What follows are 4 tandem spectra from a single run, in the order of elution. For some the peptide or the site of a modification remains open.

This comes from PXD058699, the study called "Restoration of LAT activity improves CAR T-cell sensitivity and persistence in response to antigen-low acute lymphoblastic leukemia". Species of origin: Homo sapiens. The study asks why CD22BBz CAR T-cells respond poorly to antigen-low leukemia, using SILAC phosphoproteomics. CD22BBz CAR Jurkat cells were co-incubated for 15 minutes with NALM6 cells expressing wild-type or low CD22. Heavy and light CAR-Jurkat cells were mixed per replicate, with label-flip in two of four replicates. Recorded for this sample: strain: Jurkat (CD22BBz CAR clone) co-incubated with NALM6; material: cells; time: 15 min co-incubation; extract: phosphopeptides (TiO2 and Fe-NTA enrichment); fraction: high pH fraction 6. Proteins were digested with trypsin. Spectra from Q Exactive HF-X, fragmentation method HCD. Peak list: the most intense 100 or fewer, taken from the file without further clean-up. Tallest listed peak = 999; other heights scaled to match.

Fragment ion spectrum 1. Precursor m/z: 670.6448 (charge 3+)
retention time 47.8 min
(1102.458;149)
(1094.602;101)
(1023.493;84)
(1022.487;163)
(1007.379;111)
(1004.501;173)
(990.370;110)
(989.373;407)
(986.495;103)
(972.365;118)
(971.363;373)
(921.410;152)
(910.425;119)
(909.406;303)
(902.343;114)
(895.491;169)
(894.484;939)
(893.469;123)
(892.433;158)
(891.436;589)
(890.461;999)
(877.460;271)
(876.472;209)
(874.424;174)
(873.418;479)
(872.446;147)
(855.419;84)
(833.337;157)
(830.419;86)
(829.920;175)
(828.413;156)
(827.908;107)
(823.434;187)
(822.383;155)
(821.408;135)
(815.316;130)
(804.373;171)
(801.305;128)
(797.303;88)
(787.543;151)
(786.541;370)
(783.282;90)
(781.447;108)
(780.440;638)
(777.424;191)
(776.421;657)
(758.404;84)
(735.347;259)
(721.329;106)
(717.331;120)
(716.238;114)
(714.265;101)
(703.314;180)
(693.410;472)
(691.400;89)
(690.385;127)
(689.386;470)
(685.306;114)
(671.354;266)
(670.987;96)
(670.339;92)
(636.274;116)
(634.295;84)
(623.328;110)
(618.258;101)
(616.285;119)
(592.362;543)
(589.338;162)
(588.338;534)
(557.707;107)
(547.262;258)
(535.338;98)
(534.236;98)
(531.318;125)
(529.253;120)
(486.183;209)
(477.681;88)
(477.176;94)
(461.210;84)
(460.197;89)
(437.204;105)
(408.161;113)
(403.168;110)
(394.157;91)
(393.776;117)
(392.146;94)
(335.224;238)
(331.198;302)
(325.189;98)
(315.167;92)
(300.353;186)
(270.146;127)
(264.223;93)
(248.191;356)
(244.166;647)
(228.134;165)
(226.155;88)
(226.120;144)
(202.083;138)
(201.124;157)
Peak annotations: y2 (244.166), y3 (331.198), y5 (531.318), y6 (588.338), y7 (689.386), y8 (776.421), y9 (890.461), b8 (833.337), b10 (1007.379), y2-H2O (226.155), y8-H2O (758.404), y9-H2O (872.446), y9-NH3 (873.418), b7-H3PO4 (636.274), b7-H2O (716.238), b8-H3PO4 (735.347), b8-H2O (815.316), b8-H2O 2+ (408.161), b9-H3PO4 (822.383), b9-H2O (902.343), b10-H3PO4 (909.406), b10-H2O (989.373), b11-H3PO4 (1022.487), b11-H2O (1102.458), int(SLN) (315.167), y6 M+1 (589.338), y7 M+1 (690.385), y8 M+1 (777.424), y9-NH3 M+1 (874.424), b10-H2O M+1 (990.370), b11-H3PO4 M+1 (1023.493)
Best match: ST[+79.9663]PSHGSVSSLNSTGSLSPK
Match probability: 45%
Not ruled out: STPS[+79.9663]HGSVSSLNSTGSLSPK [25%]; S[+79.9663]TPSHGSVSSLNSTGSLSPK [15%]; STPSHGS[+79.9663]VSSLNSTGSLSPK [10%]

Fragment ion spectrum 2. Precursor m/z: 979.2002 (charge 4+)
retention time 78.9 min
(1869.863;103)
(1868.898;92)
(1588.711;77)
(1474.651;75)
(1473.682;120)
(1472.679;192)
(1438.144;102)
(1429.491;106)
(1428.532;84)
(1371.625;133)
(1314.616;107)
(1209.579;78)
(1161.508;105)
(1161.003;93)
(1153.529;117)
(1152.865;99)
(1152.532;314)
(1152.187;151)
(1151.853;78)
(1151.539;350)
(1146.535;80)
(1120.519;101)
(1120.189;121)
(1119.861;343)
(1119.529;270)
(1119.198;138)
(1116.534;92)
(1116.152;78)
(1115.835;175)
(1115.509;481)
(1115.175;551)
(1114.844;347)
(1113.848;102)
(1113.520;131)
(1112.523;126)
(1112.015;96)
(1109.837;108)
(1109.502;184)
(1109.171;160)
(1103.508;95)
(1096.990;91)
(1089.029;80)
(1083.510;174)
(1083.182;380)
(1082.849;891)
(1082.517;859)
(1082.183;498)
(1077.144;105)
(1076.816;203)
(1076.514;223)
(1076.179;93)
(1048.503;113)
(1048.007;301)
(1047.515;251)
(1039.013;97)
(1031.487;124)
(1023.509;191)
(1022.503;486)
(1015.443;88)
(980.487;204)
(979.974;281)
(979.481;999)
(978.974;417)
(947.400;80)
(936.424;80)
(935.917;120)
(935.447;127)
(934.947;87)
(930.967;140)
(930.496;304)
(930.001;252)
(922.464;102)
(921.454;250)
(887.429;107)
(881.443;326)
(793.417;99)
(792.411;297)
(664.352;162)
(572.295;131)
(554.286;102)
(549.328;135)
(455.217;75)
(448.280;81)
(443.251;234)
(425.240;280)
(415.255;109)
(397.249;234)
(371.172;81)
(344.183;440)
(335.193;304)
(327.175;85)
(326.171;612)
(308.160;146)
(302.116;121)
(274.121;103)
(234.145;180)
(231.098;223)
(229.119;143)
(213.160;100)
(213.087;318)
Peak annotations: y2 (234.145), y3 (335.193), y4 (448.280), y5 (549.328), y6 (664.352), y7 (792.411), y8 (921.454), y9 (1022.503), y10 (1151.539), y11 (1314.616), y12 (1371.625), y13 (1472.679), y17 (1868.898), y17 2+ (934.947), y19 2+ (1047.515), y30 3+ (1114.844), b2 (231.098), b3 (344.183), b4 (443.251), b5 (572.295), y19-NH3 2+ (1039.013), b2-H2O (213.087), b3-H2O (326.171), b4-H2O (425.240), b5-H2O (554.286), b26-NH3 2+ (1438.144), a4 (415.255), int(LV) (213.160), int(VE) (229.119), b3-H2O M+1 (327.175), y7 M+1 (793.417), y8 M+1 (922.464), y17 2+ M+1 (935.447), y9 M+1 (1023.509), y30 3+ M+1 (1115.175), y30 3+ M+2 (1115.509), y30 3+ M+3 (1115.835), y10 M+1 (1152.532), y10 M+2 (1153.529), y13 M+1 (1473.682)
Best match: ETLVEPGS[+79.9663]FSQQNGEHPKPALDTGYETEQDTITSK
Match probability: 50%
Not ruled out: ETLVEPGSFS[+79.9663]QQNGEHPKPALDTGYETEQDTITSK [50%]

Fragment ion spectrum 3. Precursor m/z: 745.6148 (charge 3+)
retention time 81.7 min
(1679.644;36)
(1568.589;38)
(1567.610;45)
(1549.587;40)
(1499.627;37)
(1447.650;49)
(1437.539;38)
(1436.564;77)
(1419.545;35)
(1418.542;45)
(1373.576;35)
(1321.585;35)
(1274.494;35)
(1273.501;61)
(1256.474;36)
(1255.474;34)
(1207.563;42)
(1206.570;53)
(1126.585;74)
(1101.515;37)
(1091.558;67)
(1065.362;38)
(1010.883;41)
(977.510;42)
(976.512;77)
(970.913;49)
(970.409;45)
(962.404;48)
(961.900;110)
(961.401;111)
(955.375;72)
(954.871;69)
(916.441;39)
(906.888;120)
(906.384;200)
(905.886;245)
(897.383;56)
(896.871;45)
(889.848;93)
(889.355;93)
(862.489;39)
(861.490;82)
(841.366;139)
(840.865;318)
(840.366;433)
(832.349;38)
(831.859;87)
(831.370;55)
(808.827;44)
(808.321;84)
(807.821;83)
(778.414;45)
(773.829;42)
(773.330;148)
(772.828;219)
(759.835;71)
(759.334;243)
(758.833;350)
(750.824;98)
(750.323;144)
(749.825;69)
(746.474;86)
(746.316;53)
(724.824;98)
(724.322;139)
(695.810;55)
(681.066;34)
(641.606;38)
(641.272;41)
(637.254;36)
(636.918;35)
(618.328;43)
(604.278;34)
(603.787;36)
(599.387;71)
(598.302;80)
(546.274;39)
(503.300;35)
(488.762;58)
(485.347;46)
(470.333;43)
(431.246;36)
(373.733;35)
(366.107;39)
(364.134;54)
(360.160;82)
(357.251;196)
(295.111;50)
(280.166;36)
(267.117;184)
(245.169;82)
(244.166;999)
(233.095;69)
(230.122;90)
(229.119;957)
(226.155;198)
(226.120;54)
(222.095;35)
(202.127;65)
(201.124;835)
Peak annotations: y2 (244.166), y3 (357.251), y4 (485.347), y5 (599.387), y6 2+ (373.733), y7 (861.490), y7 2+ (431.246), y8 (976.512), y8 2+ (488.762), y9 2+ (546.274), y10 (1206.570), y10 2+ (603.787), y11 (1321.585), b2 (229.119), b3 (360.160), y2-H2O (226.155), y12-H3PO4 2+ (695.810), y13-H3PO4 (1447.650), y13-H3PO4 2+ (724.322), y14-H3PO4 2+ (807.821), y15-H3PO4 2+ (889.355), y16-H3PO4 2+ (954.871), a2 (201.124), int(MY-CO) (267.117), int(MY) (295.111), int(FNKL) (503.300), a2 M+1 (202.127), b2 M+1 (230.122), y2 M+1 (245.169), y13-H3PO4 2+ M+1 (724.824), y14-H3PO4 2+ M+1 (808.321), y14-H3PO4 2+ M+2 (808.827), y7 M+1 (862.489), y16-H3PO4 2+ M+1 (955.375), y8 M+1 (977.510)
Best match: VEMYS[+79.9663]GS[+79.9663]DDDDDFNKLPK
Match probability: 98%

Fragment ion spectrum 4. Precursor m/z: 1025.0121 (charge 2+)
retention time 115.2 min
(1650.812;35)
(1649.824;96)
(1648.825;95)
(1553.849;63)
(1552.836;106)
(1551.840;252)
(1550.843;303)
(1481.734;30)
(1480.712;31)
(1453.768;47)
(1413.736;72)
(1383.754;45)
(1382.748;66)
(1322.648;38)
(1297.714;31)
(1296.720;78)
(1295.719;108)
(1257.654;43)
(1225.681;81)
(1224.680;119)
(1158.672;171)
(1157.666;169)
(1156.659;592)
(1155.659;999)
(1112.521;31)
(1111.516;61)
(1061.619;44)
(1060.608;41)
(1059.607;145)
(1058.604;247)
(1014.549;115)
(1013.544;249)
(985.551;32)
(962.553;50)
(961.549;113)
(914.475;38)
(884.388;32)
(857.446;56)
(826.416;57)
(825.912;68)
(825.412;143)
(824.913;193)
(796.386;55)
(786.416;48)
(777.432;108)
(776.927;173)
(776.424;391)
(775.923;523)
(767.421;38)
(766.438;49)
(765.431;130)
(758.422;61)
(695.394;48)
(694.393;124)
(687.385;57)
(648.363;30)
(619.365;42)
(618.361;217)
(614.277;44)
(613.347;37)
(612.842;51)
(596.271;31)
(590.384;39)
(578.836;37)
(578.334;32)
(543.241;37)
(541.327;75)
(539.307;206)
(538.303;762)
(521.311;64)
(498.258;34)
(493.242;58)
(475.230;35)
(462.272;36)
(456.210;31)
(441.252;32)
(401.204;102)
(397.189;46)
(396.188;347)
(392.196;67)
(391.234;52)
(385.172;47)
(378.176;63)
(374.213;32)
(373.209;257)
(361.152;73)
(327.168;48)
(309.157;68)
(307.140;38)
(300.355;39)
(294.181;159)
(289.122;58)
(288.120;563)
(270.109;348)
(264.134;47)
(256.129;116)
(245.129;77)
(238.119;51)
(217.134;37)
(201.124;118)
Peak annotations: y2 (294.181), y3 (441.252), y4 (538.303), y6 (694.393), y7 (765.431), y9 (961.549), y10 (1058.604), y11 (1155.659), y11 2+ (578.334), y12 (1322.648), y14 (1480.712), y16 (1648.825), y16 2+ (824.913), b3 (288.120), b4 (401.204), b5 (498.258), y12-H3PO4 (1224.680), y12-H3PO4 2+ (612.842), y13-H3PO4 (1295.719), y13-H3PO4 2+ (648.363), y14-H3PO4 (1382.748), y16-H3PO4 (1550.843), y16-H3PO4 2+ (775.923), b3-H2O (270.109), b9-H3PO4 (796.386), b14-H3PO4 (1257.654), b16-H3PO4 (1413.736), a4 (373.209), int(PF-CO) (217.134), int(PAS-H2O) (238.119), int(PF) (245.129), int(PAS) (256.129), int(PASA) (327.168), int(PPPV) (391.234), int(PFF) (392.196), int(PPPVA) (462.272), int(PPVAGV) (521.311), b3 M+1 (289.122), a4 M+1 (374.213), y4 M+1 (539.307), y11 2+ M+1 (578.836), y12-H3PO4 2+ M+1 (613.347), y6 M+1 (695.394), y7 M+1 (766.438), y16-H3PO4 2+ M+1 (776.424), y16-H3PO4 2+ M+2 (776.927), y16-H3PO4 2+ M+3 (777.432), y16 2+ M+1 (825.412), y16 2+ M+2 (825.912), y16 2+ M+3 (826.416), y9 M+1 (962.553), y10 M+1 (1059.607), y10 M+2 (1060.608), y10 M+3 (1061.619), y11 M+1 (1156.659), y11 M+2 (1157.666), y11 M+3 (1158.672), y12-H3PO4 M+1 (1225.681), y13-H3PO4 M+1 (1296.720), y13-H3PO4 M+2 (1297.714), y14-H3PO4 M+1 (1383.754), y16-H3PO4 M+1 (1551.840), y16-H3PO4 M+2 (1552.836), y16-H3PO4 M+3 (1553.849), y16 M+1 (1649.824)
Best match: ATDIPASAS[+79.9663]PPPVAGVPFFK
Match probability: 99%